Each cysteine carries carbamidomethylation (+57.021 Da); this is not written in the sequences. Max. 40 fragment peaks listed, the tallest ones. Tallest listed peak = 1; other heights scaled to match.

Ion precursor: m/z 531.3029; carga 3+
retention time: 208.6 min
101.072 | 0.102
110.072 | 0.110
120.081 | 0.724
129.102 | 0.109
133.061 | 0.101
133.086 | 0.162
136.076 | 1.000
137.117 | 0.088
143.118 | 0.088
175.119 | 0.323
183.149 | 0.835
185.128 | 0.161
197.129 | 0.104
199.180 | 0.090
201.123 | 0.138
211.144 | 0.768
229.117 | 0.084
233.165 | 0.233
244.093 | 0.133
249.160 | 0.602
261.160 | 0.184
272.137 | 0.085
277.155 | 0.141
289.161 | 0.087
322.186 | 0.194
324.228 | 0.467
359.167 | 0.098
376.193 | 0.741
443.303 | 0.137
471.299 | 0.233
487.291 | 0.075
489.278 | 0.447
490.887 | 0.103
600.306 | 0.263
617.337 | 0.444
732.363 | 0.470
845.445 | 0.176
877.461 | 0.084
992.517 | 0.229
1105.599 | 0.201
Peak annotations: 175.12: y1; 289.16: y2; 376.19: y3; 489.28: y4; 617.34: y5; 732.36: y6; 845.45: y7; 992.52: y8; 1105.60: y9; 277.16: b2; 487.29: b4; 272.14: y2-NH3; 359.17: y3-NH3; 600.31: y5-NH3; 249.16: a2; 183.15: internal LP-CO; 201.12: internal LS; 211.14: internal LP; 229.12: internal ID; 233.17: internal LF-CO; 244.09: internal DQ; 261.16: internal LF; 324.23: internal LPI; 471.30: internal PILF; 101.07: imm(Q); 120.08: imm(F); 136.08: imm(Y)
What it could be:
#1 YLPILFIDQLSNR (confidence 99%)
Error: +6.2 ppm | Cleavages seen: 10 of 12 | Source protein: Lipid scramblase CLPTM1L (CLPTM1L, Q96KA5) | Organism: Homo sapiens | Observed mass: 1590.887 Da | Order not shown by the fragments: Y1-L2, P3-I4

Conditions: The biological source of the sample is Homo sapiens. Sample details: material: breast tumour tissue (FFPE) spiked with super-SILAC mix. The data were collected using HCD fragmentation.